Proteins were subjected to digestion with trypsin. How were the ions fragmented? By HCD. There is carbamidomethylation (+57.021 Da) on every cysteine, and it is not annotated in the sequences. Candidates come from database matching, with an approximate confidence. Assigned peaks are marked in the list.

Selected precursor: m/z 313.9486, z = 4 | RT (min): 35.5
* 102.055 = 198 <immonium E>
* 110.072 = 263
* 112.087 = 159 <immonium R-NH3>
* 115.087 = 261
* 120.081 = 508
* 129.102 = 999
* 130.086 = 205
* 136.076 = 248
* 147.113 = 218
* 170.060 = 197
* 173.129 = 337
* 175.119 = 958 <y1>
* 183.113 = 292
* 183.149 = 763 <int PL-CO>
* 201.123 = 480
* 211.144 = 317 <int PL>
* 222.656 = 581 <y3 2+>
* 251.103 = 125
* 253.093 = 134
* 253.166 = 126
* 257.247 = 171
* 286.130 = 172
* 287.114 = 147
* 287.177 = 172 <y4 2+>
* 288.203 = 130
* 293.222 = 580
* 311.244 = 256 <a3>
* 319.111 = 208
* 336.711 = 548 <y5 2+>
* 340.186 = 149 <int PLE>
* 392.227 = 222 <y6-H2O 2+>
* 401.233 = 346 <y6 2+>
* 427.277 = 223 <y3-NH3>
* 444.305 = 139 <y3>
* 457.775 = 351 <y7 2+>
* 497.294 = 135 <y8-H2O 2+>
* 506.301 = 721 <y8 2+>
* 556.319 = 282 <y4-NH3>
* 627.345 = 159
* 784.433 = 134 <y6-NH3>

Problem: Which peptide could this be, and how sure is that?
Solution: {"LKPLEVELRR": "99%"}